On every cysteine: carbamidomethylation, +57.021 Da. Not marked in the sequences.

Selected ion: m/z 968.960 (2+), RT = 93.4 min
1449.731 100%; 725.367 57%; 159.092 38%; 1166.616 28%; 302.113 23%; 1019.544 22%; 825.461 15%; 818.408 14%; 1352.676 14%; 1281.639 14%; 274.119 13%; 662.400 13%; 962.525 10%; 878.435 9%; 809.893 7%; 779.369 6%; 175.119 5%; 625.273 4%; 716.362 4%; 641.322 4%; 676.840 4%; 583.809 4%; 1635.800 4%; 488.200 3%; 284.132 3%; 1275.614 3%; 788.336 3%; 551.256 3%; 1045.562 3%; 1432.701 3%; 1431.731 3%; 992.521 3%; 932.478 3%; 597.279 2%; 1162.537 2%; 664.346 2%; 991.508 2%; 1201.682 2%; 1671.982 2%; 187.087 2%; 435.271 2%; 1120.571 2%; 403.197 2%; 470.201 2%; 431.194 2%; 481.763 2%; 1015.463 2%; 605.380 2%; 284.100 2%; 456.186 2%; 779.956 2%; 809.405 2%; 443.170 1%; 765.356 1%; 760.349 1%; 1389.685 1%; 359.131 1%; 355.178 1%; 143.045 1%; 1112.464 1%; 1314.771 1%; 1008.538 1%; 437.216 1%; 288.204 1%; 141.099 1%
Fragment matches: 175.119 is y1, 288.204 is y2, 435.271 is y3, 605.380 is y5, 662.400 is y6, 825.461 is y7, 962.525 is y8, 481.763 is y8^2+, 1019.544 is y9, 1166.616 is y10, 583.809 is y10^2+, 1281.639 is y11, 641.322 is y11^2+, 1352.676 is y12, 676.840 is y12^2+, 1449.731 is y13, 725.367 is y13^2+, 1635.800 is y14, 818.408 is y14^2+, 302.113 is b2, 488.200 is b3, 1112.464 is b9, 1431.731 is y13-H2O, 1432.701 is y13-NH3, 716.362 is y13-H2O^2+, 809.405 is y14-H2O^2+, 809.893 is y14-NH3^2+, 284.100 is b2-H2O, 274.119 is a2, 355.178 is int. WPA, 431.194 is int. PADF, 470.201 is int. WPAD, 625.273 is int. PADFGH, 159.092 is imm. W
Hits:
  DWWPADFGHYGGLFIR (prob. 99%)
Modified residues: none | Molecular formula: C95H121N23O22 | Theoretical neutral mass: 1935.9057 Da | Explained intensity: 85% | Bond coverage: 13 of 15 | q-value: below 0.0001 | Protein match: Catalase-peroxidase (katG, A0A8S8ZXI8) | Residues: 72-87 | Taxon: Sordaria macrospora | Observed mass: 1935.905 Da

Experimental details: Origin (species): Sordaria macrospora. The sample: strain: R19027 (wild type); genotype: wild type; genome: PRJNA391581; material: mycelium; time: 7 days; medium: BMM liquid medium; method: trypsin digestion, pH 8. Cleavage enzyme: trypsin.